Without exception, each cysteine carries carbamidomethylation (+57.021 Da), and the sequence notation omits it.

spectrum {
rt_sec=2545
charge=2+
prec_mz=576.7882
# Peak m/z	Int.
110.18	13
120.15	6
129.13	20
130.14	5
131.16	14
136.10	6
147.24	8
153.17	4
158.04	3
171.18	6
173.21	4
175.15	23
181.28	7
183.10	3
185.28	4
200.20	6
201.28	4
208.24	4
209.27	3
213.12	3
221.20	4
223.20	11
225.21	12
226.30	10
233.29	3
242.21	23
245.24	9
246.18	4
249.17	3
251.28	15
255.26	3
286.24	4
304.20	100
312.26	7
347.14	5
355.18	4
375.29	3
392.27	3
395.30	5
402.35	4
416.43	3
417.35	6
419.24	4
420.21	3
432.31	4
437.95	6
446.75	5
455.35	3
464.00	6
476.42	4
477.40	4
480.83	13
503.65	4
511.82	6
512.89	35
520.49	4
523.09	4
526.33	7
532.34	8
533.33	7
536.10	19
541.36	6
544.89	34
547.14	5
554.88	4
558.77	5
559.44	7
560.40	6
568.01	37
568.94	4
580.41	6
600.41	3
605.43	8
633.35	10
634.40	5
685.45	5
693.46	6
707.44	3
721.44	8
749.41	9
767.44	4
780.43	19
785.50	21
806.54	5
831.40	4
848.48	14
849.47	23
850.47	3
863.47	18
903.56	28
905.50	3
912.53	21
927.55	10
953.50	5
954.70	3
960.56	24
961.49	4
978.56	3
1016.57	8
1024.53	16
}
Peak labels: 175.15 is y1 +R, 304.20 is y2 +E, 419.24 is y3 +D, 532.34 is y4 +L, 633.35 is y5 +T, 780.43 is y6 +F, 927.55 is y7 +M[Oxidation], 1024.53 is y8 +P, 512.89 is y8++, 849.47 is b7, 978.56 is b8 +E, 286.24 is y2-H2O, 208.24 is b2-H2O, 355.18 is b3-H2O, 831.40 is b7-H2O, 960.56 is b8-H2O, 568.01 is p-H2O++, 120.15 is imm. F, 634.40 is y5 isotope, 850.47 is b7 isotope
Top candidate: KPM[Oxidation]FTLDER
Confidence in the match: very high, 99%
Modified residues: oxidation on M3
Precursor mass error: -2.3 ppm
Explained intensity: 36%
Cleavages seen: 8 of 8
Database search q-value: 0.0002
Neutral mass: 1151.562 Da
Order not fixed by the main ion series: none

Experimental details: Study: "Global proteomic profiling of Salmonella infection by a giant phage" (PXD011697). The sample analysed here came from Salmonella phage SPN3US. Conditions of this sample: material: cells; medium: M9CA medium with glucose. Digested with trypsin. Instrument: Orbitrap Fusion Lumos. Expect fragment mass errors of up to 0.5 m/z.